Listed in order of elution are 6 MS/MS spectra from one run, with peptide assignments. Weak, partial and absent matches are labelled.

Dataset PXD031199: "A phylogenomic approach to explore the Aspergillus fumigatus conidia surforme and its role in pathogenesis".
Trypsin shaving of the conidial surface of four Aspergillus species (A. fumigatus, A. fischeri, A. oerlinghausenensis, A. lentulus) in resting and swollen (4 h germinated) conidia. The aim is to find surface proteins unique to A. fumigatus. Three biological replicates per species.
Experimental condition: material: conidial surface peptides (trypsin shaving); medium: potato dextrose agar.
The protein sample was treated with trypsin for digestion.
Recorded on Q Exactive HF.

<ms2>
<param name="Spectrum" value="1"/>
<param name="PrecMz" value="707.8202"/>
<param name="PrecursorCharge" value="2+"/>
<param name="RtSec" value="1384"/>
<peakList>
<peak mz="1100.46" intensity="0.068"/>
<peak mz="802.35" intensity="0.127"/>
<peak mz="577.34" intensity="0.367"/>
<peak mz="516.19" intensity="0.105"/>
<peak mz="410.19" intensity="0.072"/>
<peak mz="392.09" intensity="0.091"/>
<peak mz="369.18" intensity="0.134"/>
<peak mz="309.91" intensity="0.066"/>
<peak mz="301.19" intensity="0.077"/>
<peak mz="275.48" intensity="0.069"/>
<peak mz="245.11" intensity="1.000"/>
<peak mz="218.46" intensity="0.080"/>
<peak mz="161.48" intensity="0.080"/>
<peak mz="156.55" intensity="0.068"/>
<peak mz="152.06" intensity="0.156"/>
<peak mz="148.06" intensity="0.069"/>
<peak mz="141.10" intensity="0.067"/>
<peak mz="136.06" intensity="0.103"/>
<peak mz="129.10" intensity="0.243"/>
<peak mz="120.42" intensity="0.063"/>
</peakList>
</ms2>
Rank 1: KASDVNYMFNPE
Confidence in the match: tentative, 60%
Peak identities: 148.06 [y1], 245.11 [y2]

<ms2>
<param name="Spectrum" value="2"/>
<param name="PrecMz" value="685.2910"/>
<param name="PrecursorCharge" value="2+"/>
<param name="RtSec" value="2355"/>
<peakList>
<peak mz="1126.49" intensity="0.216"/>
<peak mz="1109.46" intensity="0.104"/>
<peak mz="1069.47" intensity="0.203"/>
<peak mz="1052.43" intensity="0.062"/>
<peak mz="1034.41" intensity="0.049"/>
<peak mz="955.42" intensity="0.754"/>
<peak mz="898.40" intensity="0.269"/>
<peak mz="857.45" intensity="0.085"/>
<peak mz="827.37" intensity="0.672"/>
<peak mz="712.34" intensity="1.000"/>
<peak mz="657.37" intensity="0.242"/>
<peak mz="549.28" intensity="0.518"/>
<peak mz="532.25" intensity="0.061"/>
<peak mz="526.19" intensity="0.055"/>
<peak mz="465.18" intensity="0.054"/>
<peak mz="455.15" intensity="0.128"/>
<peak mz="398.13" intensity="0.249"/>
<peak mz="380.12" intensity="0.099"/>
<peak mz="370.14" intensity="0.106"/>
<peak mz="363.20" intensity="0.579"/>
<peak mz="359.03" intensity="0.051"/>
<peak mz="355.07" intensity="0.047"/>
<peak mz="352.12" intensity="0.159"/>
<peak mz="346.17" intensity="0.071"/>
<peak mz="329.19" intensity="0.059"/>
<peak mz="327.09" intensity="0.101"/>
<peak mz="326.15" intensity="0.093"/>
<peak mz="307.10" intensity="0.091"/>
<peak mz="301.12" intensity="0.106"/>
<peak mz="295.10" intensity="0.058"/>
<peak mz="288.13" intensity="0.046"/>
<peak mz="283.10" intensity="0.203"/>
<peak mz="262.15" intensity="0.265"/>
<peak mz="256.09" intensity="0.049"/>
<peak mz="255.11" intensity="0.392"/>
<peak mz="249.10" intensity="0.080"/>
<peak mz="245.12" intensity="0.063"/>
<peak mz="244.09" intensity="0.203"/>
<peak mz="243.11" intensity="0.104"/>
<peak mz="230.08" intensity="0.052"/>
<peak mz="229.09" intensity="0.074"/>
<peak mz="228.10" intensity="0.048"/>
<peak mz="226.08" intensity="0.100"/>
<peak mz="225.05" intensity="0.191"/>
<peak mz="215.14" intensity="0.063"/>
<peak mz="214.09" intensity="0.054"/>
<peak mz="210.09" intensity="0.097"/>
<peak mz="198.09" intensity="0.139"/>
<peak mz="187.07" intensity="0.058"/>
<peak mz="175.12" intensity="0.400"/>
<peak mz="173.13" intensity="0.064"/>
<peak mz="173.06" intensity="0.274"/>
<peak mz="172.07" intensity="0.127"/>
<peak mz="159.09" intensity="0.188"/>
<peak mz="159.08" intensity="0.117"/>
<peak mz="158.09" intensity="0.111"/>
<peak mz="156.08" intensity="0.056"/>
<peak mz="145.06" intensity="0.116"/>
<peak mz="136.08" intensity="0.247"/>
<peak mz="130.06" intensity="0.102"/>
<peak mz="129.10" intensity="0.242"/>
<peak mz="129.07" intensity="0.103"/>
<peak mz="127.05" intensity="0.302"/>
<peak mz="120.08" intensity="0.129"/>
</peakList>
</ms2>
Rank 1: GDAGNGADYWTSR
Confidence in the match: confident, 99%
Peak identities: 175.12 [y1], 262.15 [y2], 363.20 [y3], 549.28 [y4], 712.34 [y5], 827.37 [y6], 898.40 [y7], 955.42 [y8], 1069.47 [y9], 1126.49 [y10], 173.06 [b2], 244.09 [b3], 301.12 [b4], 158.09 [y1-NH3], 245.12 [y2-NH3], 346.17 [y3-NH3], 532.25 [y4-NH3], 1052.43 [y9-NH3], 1109.46 [y10-NH3], 226.08 [b3-H2O], 283.10 [b4-H2O], 398.13 [b5-NH3], 455.15 [b6-NH3], 526.19 [b7-NH3], 145.06 [a2], 129.07 [AG internal], 159.08 [DA-CO internal], 172.07 [GN internal], 187.07 [DA internal], 229.09 [GNG internal], 243.11 [AGN internal], 136.08 [imm(Y)], 159.09 [imm(W)]

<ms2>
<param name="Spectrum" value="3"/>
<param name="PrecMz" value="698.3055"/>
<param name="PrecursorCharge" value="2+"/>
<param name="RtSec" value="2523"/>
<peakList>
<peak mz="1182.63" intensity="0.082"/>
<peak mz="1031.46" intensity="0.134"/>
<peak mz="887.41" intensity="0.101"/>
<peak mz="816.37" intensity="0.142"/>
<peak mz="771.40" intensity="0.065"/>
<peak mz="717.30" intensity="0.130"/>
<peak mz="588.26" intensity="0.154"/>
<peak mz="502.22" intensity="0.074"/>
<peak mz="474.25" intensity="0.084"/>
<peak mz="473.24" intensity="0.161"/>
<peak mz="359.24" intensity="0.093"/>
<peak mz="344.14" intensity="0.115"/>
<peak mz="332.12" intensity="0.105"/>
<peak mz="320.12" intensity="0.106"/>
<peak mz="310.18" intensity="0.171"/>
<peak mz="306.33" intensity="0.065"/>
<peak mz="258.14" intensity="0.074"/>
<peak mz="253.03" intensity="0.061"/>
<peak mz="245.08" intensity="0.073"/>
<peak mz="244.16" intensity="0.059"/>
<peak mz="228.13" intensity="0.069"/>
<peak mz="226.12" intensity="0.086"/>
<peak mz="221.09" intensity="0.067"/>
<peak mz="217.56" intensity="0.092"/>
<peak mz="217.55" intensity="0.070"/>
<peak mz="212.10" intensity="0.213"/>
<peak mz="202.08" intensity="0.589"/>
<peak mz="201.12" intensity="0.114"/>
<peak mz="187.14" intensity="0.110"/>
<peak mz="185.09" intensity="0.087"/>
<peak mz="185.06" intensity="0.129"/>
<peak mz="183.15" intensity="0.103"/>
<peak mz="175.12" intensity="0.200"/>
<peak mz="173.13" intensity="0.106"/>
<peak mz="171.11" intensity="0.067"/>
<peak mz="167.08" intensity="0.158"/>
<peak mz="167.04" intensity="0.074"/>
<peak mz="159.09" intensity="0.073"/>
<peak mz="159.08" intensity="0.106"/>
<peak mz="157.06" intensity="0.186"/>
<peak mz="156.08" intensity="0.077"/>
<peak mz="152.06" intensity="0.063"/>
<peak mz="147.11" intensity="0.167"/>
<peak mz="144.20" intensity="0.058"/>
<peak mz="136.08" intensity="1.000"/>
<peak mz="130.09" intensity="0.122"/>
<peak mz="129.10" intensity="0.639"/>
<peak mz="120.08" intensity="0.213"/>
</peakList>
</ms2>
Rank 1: SNYGSAVEDYYK
Confidence in the match: confident, 99%
Peak identities: 147.11 [y1], 310.18 [y2], 473.24 [y3], 588.26 [y4], 717.30 [y5], 816.37 [y6], 887.41 [y7], 1031.46 [y9], 202.08 [b2], 129.10 [y1-H2O], 130.09 [y1-NH3], 185.06 [b2-NH3], 159.08 [SA internal], 171.11 [AV internal], 221.09 [YG internal], 245.08 [ED internal], 258.14 [SAV internal], 344.14 [VED internal], 136.08 [imm(Y)]

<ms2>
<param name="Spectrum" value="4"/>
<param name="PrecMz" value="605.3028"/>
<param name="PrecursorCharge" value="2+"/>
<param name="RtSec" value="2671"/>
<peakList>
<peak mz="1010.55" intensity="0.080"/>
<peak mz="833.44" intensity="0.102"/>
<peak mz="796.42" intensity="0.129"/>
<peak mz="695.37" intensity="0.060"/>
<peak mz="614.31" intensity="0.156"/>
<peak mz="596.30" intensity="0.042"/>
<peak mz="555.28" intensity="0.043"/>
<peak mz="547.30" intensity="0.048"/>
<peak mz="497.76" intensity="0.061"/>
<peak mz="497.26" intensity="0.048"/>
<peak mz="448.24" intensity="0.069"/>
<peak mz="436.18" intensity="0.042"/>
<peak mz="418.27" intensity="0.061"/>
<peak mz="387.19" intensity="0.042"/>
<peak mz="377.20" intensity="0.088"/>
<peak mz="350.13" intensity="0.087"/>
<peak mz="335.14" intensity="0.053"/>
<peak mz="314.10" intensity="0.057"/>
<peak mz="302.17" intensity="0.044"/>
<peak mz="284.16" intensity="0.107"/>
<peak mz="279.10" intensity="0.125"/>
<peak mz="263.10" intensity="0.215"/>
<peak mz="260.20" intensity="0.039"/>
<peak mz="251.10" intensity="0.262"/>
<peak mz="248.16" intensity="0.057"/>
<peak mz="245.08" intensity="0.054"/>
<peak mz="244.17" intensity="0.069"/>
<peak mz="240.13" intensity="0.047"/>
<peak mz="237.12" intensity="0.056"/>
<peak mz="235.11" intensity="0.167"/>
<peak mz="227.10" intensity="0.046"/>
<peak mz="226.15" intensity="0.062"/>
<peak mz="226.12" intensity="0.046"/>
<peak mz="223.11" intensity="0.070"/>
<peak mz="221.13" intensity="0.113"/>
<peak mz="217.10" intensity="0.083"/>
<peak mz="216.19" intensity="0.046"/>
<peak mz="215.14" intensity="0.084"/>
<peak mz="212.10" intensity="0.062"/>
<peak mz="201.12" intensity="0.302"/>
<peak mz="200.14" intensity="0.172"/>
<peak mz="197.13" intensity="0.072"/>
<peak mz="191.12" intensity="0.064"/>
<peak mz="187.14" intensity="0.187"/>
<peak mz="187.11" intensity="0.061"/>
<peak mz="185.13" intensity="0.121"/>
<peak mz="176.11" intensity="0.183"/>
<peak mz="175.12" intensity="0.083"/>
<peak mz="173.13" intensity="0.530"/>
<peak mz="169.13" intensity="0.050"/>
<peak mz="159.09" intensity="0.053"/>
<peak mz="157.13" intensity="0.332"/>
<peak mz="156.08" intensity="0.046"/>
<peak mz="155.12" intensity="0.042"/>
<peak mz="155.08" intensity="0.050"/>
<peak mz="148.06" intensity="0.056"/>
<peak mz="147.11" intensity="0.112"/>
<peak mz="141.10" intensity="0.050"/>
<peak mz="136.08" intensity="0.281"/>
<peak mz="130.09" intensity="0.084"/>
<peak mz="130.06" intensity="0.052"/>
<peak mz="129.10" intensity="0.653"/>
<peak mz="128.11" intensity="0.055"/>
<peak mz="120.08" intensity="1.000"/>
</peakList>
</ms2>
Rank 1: ALFDESVAKTE
Confidence in the match: leaning, 70%
Peak identities: 148.06 [y1], 377.20 [y3], 448.24 [y4], 547.30 [y5], 185.13 [b2], 157.13 [a2], 596.30 [precursor-H2O 2+], 387.19 [ESVA internal], 120.08 [imm(F)]

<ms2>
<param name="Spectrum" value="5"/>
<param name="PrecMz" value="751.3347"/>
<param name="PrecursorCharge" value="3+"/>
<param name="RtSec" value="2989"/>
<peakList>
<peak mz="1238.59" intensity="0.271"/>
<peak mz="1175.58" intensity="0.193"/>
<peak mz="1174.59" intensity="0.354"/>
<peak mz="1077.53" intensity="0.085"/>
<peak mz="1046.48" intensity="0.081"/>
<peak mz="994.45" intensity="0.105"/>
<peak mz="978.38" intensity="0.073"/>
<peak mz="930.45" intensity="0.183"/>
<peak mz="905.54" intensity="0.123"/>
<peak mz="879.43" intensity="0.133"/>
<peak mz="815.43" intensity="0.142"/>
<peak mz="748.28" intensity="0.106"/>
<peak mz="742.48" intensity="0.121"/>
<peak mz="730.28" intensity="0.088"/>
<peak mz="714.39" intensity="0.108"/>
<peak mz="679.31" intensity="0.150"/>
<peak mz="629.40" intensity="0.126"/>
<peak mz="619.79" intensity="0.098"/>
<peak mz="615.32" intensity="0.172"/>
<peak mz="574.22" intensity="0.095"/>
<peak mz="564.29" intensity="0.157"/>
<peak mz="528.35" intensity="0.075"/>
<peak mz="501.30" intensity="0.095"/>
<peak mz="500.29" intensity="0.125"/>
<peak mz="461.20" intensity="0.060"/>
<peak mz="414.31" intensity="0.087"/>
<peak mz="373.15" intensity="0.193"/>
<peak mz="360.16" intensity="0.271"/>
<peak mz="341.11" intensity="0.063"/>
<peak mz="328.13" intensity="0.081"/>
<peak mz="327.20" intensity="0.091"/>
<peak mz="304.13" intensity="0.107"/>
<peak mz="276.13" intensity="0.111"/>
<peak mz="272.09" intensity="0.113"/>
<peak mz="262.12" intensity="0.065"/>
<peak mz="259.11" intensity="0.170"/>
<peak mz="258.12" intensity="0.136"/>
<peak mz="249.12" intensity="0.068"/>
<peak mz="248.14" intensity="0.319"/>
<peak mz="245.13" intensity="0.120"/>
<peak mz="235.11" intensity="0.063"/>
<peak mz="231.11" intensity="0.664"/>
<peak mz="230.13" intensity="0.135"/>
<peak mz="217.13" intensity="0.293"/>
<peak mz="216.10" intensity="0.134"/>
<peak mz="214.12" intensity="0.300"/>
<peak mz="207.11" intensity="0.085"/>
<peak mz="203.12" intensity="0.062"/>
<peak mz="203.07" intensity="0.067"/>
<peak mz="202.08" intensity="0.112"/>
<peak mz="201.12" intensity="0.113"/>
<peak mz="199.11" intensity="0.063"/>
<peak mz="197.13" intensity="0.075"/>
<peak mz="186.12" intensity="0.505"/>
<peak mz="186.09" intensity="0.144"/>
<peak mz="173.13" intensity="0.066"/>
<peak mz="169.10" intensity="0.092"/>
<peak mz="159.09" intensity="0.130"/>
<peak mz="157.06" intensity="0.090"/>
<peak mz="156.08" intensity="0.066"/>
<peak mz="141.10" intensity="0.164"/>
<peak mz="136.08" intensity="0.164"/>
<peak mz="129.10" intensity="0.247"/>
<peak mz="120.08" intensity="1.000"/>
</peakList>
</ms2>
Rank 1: QFNSDSSFTPFDTVN(+0.98)NM(+15.99)RK
Confidence in the match: fairly confident, 90%
Peak identities: 564.29 [y4], 679.31 [y5], 879.43 [y7], 994.45 [y8], 1238.59 [y10], 619.79 [y10 2+], 276.13 [b2], 129.10 [y1-H2O], 500.29 [y4-CH4SO], 615.32 [y5-CH4SO], 815.43 [y7-CH4SO], 930.45 [y8-CH4SO], 1077.53 [y9-CH4SO], 258.12 [b2-H2O], 259.11 [b2-NH3], 373.15 [b3-NH3], 574.22 [b5-H2O], 748.28 [b7-H2O], 248.14 [a2], 360.16 [PFD internal], 461.20 [TPFD internal], 120.08 [imm(F)]

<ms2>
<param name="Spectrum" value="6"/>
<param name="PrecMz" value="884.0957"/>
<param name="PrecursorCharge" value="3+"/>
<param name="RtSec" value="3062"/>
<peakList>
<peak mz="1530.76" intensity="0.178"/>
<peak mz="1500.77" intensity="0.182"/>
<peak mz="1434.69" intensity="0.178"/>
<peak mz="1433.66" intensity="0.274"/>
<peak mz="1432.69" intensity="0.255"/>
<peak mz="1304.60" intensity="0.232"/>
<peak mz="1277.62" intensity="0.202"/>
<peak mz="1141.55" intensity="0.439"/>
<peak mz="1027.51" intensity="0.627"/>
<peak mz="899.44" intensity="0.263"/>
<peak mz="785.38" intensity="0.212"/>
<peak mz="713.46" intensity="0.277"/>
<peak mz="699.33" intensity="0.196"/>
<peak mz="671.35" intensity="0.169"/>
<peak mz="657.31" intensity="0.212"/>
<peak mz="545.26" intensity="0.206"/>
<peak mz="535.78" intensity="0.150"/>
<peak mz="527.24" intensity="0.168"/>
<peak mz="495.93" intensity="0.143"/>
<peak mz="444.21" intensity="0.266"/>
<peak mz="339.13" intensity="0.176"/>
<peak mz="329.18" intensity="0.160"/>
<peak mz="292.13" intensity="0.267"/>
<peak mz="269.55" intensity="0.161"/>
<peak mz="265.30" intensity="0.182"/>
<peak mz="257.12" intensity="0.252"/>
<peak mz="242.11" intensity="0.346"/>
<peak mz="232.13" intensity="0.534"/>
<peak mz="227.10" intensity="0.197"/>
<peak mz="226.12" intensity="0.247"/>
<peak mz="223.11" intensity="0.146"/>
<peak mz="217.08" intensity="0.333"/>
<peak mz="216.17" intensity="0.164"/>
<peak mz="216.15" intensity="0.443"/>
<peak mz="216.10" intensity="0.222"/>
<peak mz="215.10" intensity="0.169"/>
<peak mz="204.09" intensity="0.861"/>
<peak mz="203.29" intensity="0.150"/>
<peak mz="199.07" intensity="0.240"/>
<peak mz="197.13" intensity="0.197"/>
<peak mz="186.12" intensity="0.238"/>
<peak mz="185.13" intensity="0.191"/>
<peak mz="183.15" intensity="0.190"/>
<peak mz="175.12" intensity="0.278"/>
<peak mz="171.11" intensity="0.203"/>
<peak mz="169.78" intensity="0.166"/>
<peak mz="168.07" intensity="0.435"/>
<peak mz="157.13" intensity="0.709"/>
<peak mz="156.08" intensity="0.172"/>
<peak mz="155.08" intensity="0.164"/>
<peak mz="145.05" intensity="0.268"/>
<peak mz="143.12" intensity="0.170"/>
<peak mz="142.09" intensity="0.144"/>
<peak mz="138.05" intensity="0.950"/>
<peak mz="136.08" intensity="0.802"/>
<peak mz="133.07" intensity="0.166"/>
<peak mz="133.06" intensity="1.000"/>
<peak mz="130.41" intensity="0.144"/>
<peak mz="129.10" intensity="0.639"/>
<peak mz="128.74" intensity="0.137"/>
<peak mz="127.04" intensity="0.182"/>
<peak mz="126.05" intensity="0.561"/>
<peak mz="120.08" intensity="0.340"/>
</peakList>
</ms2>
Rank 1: AIGDARDSLQNYQGGVSGAIDTASAVN
Confidence in the match: fairly confident, 90%
Peak identities: 133.06 [y1], 232.13 [y2], 185.13 [b2], 699.33 [b7], 899.44 [b9], 1027.51 [b10], 1141.55 [b11], 1304.60 [b12], 1432.69 [b13], 215.10 [y2-NH3], 444.21 [y5-NH3], 545.26 [y6-NH3], 157.13 [a2], 671.35 [a7], 216.10 [SGA internal], 329.18 [SLQ internal], 136.08 [imm(Y)]